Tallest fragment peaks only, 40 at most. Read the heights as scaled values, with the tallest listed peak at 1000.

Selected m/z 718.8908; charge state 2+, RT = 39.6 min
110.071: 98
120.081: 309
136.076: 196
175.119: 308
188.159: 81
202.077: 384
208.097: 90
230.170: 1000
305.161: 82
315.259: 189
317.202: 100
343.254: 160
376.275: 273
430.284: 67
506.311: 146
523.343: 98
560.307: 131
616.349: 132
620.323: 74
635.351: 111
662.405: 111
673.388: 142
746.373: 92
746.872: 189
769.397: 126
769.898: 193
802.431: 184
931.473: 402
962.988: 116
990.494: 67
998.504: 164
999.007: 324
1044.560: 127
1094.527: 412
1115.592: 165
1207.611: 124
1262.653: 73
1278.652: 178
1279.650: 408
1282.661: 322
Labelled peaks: Imm-F 120.081, y1 175.119, intact tag 230.170, y2-NH3 305.161, a1 315.259, b1 343.254, y4 506.311, b3 560.307, y5 635.351, b4 673.388, b5 802.431, b6 931.473, b7 1044.560, y9 1094.527, b8 1115.592, b9 1262.653
Suggested sequence: [TMT6plex]-IGC[Carbamidomethyl]IEEIAFR
How sure: 99%
Modifications: a TMT 6/10/11-plex tag on the N-terminus and carbamidomethylation on C3
Chemical formula: C61[13C]4H106N15[15N]O18S
Calculated mass: 1435.7696 Da
Error: -1.8 ppm
Matched intensity: 50%
Cleavages seen: 8 of 9
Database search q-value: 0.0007
Order not fixed by the main ion series: G2-C3

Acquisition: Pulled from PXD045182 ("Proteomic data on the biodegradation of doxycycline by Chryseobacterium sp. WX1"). Sample species: Chryseobacterium sp. P567. The protein sample was treated with trypsin for digestion. Instrument: Orbitrap Exploris 480, HCD.